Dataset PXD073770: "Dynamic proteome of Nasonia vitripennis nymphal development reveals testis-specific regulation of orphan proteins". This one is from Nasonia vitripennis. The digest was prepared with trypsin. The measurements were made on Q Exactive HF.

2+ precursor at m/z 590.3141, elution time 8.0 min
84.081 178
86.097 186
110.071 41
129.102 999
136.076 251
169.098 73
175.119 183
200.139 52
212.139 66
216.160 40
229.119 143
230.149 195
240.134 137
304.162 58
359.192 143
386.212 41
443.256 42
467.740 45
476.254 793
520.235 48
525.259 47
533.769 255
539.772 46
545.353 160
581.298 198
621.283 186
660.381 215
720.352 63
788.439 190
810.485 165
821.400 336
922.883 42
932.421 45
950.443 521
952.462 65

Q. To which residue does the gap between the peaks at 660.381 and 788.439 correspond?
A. The difference is 128.058, which corresponds to glutamine (Q), residue mass 128.059.

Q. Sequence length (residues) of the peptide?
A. It contains 9 residues.

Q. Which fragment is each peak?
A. 175.119: y1+, 545.353: y4+, 660.381: y5+, 788.439: y6+, 476.254: y7++, 533.769: y8++, 229.119: b2+, 520.235: b4+, 386.212: y6-NH3++, 467.740: y7-NH3++, 525.259: y8-NH3++, 581.298: parent-H2O++, 84.081: imm K-NH3, 86.097: imm L/I, 136.076: imm Y

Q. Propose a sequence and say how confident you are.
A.
* LDYQDKNKR [highly likely]

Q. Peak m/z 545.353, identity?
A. m/z 545.353 is y4+: the last 4 residues (KNKR), charge 1+.

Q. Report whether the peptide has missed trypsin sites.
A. 2, on the C-terminal side of K6 and K8.

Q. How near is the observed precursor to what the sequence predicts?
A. That is an error of +7.8 ppm, since the calculated m/z is 590.3095.

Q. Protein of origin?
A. Alpha-mannosidase (A0A7M7GHV9), residues 207 to 215; the same sequence is also encoded elsewhere (other genes: 1).